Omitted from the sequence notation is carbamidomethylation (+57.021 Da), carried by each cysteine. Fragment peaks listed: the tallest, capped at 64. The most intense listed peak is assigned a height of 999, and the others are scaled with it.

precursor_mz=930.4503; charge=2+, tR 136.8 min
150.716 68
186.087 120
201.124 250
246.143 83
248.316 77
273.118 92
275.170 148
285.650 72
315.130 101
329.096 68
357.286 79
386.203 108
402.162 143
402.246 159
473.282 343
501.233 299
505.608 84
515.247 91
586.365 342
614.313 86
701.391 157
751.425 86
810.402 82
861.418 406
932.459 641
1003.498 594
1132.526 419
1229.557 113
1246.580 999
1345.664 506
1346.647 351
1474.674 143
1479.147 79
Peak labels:
m/z 246.143: y2
m/z 402.246: y3
m/z 473.282: y4
m/z 586.365: y5
m/z 701.391: y6
m/z 861.418: y7
m/z 932.459: y8
m/z 1003.498: y9
m/z 1132.526: y10
m/z 1246.580: y11
m/z 1345.664: y12
m/z 1474.674: y13
m/z 201.124: b2
m/z 386.203: b4
m/z 515.247: b5
m/z 614.313: b6
m/z 1229.557: y11-NH3
m/z 186.087: internal GQ
m/z 273.118: internal SGQ
m/z 315.130: internal GQE
m/z 402.162: internal SGQE
ID: ISGQEVNEAACDIARQV, almost certain
Mods: only the fixed ones | Elemental formula: C75H126N24O29S | Explained intensity: 80% | Bonds covered: 13 of 16 | Source protein: Betaine--homocysteine S-methyltransferase 1 (BHMT, Q93088) | Location: 94-110 | Protein's organism: Homo sapiens | Measured neutral mass: 1858.886 Da

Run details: Sample: Homo sapiens. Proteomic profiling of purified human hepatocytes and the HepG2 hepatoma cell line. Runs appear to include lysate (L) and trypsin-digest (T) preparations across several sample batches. These are HCD spectra.